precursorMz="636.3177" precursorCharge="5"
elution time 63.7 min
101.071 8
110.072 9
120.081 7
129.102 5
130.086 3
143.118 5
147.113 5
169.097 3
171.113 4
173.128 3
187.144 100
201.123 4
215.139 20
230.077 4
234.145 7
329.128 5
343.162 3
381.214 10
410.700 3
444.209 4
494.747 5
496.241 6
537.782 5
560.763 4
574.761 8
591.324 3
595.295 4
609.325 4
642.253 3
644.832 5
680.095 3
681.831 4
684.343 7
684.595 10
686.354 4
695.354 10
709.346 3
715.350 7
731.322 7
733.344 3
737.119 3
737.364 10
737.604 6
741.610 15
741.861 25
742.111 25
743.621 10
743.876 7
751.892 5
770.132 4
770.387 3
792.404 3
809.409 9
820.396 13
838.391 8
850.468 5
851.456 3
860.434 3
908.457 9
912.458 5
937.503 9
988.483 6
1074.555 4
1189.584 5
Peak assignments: 147.11: y1+, 234.15: y2+, 381.21: y3+, 496.24: y4+, 609.33: y5+, 850.47: y7+, 937.50: y8+, 1074.56: y9+, 537.78: y9++, 1189.58: y10+, 595.30: y10++, 644.83: y11++, 695.35: y12++, 751.89: y13++, 809.41: y14++, 908.46: y16++, 988.48: y17++, 715.35: y19+++, 215.14: b2+, 444.21: b5+, 681.83: b13++, 838.39: b16++, 129.10: y1-H2O+, 130.09: y1-NH3+, 686.35: y12-H2O++, 187.14: a2+, 143.12: int. LG-CO, 169.10: int. PA, 171.11: int. LG, 173.13: int. TV-CO, 201.12: int. TV, 230.08: int. GGD, 329.13: int. PAC[Carbamidomethyl], 343.16: int. LGGD, 591.32: int. PEKVH, 642.25: int. PAC[Carbamidomethyl]PTD, 101.07: imm(Q), 110.07: imm(H), 120.08: imm(F)
Best hit: TLGGDPEKVHPAC[Carbamidomethyl]PTDLTVDHSLQIDFSK
Match confidence: secure
Next best: n/a
Modified residues: carbamidomethylation on C13; Intensity explained: 63%; Organism: Homo sapiens; Measured neutral mass: 3176.552 Da; Order taken from the database: T1-L2, G3-D5, P6-H10, P11-A12, P14-T15, L23-Q24

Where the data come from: Sample from Homo sapiens. Sample conditions: extract: whole proteome; method: triplex SILAC (light/medium/heavy), basic reversed-phase fractionation, Q Exactive; silac mix: light DMSO, medium lenalidomide 1 uM, heavy lenalidomide 10 uM; fraction: 06. Proteolysis was carried out with trypsin. Fragmented using HCD.